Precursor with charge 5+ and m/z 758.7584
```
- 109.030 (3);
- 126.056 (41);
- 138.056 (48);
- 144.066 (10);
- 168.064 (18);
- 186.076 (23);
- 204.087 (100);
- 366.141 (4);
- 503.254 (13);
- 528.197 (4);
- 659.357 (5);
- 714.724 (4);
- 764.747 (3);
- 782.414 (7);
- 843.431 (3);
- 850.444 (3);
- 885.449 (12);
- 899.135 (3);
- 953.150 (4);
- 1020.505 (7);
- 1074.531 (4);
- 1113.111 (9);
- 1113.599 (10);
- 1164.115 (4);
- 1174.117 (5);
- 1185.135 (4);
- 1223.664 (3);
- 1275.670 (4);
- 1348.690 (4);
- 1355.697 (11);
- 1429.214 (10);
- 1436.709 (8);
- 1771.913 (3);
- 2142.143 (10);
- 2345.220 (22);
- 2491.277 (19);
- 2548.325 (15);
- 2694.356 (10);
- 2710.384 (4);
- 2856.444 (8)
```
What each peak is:
503.25	y5
659.36	y6
885.45	y8
1771.91	y16
138.06	HexNAc fragment oxonium
144.07	HexNAc fragment oxonium
168.06	HexNAc-2H2O oxonium
186.08	HexNAc-H2O oxonium
204.09	HexNAc oxonium
366.14	HexHexNAc oxonium
528.20	Hex2HexNAc oxonium
714.72	Y0(3+)
782.41	Y1(3+)
1355.70	Y3(2+)
1436.71	Y4(2+)
2142.14	Y0
2345.22	Y1
2491.28	Y1+Fuc
2548.33	Y2
2694.36	Y2+Fuc
2710.38	Y3
Putative IDs:
* KKN(HexNAc5Hex3Fuc1)TSTELIIEPERPSSGR [0.90]
Explained intensity: 73% | Bond coverage: 4 of 18 | Observed mass: 3788.756 Da

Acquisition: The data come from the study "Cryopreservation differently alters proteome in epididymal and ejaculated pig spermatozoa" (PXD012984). The sample is from Sus scrofa domesticus. Conditions of this sample: material: spermatozoa. The digest was prepared with trypsin. Recorded on TripleTOF 5600.